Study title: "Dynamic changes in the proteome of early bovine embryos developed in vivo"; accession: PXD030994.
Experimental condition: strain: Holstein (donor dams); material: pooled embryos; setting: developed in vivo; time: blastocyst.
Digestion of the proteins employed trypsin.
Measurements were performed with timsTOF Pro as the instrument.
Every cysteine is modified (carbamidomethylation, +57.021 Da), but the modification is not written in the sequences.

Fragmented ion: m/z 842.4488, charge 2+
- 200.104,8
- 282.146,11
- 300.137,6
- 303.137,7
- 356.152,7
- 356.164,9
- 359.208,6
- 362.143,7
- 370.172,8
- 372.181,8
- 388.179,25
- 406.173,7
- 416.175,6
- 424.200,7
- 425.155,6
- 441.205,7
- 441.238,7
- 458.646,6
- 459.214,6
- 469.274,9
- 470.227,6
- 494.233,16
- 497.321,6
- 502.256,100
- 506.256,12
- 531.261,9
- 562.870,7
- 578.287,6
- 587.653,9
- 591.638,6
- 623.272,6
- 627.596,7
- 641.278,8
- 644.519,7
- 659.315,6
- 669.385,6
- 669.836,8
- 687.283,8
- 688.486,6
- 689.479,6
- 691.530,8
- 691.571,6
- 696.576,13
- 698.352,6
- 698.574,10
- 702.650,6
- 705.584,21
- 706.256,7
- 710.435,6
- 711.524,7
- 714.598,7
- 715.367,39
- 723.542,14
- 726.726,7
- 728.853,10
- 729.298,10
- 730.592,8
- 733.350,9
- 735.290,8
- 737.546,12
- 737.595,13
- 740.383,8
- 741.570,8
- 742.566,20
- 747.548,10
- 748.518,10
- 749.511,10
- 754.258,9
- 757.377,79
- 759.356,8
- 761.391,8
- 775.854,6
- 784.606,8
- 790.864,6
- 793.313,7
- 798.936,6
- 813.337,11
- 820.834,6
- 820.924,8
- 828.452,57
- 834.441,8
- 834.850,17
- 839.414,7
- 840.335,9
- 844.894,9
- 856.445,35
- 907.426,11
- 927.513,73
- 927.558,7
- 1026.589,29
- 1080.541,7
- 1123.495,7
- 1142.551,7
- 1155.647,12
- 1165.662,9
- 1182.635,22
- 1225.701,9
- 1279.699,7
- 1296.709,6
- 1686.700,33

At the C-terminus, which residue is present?
The residue is arginine (R).

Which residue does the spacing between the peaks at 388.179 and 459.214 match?
A gap of 71.035 fits alanine (A), residue mass 71.037.

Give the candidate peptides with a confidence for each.
STQAAAQVVLNVPETR (99%)

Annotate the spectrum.
370.17 (b4-H2O); 388.18 (b4); 441.21 (b5-H2O); 459.21 (b5); 502.26 (y4); 641.28 (b7-NH3); 698.35 (y6-NH3); 715.37 (y6); 757.38 (b8); 798.94 (y15++); 828.45 (y7); 839.41 (b9-NH3); 856.45 (b9); 927.51 (y8); 1026.59 (y9); 1182.64 (b12); 1279.70 (b13); 1296.71 (y12)

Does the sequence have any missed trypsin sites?
No missed sites.